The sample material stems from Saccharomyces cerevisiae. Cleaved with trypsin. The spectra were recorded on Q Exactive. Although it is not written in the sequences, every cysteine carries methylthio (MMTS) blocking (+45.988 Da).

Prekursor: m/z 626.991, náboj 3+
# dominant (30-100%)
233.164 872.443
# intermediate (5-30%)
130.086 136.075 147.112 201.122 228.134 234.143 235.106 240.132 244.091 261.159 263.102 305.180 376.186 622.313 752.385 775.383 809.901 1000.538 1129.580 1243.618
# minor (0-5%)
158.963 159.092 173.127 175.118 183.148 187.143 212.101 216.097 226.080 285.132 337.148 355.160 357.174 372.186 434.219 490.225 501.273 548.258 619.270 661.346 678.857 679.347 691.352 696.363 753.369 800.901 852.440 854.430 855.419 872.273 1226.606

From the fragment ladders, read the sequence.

The precursor at m/z 626.991 with charge 3+ has a neutral mass of 1877.951 Da.

y series (read from the C-terminus; start 19.018, water plus a proton):
y1 147.112: +128.094 = K
y2 234.143: +87.031 = S
y3 305.180: +71.037 = A
y4 434.219: +129.039 = E
y5 548.258: +114.039 = N
y6 661.346: +113.088 = L/I
y7 775.383: +114.037 = N
y8 872.443: +97.060 = P
y9 1000.538: +128.095 = K
y10 1129.580: +129.042 = E
y11 1243.618: +114.038 = N
Step from the last y ion to MH+: 635.34 = a gap, left open

b series, N-terminal residue first, counted from a proton (1.007):
b2 261.159: +260.152 = a gap consistent with F + L/I
b3 376.186: +115.027 = D

b 376.186 plus y 1243.618 differs from the neutral mass plus two protons by 260.16 = a gap consistent with F + L/I

From these steps alone: [gap 260.152]D[gap 260.16]NEKPNLNEASK. Read L as L or I.

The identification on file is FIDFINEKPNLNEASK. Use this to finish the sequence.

FI accounts for the 260.152 gap (calc. 260.152).
FI accounts for the 260.16 gap (calc. 260.152).
Total: 1877.952 Da calculated, 1877.951 Da from the precursor.

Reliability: 99%
Ions assigned: 130.086: y1-NH3, 147.112: y1, 212.101: int(PN), 216.097: int(NE-CO), 226.080: int(NE-H2O), 228.134: int(IN), 233.164: a2, 234.143: y2, 235.106: int(DF-CO), 244.091: int(NE), 261.159: b2, 263.102: int(DF), 305.180: y3, 357.174: int(INE), 372.186: int(NEK), 376.186: b3, 434.219: y4, 490.225: int(DFIN), 548.258: y5, 622.313: y11 2+, 661.346: y6, 678.857: y12 2+, 752.385: y13 2+, 775.383: y7, 800.901: y14-H2O 2+, 809.901: y14 2+, 854.430: y8-H2O, 855.419: y8-NH3, 872.443: y8, 1000.538: y9, 1129.580: y10, 1226.606: y11-NH3, 1243.618: y11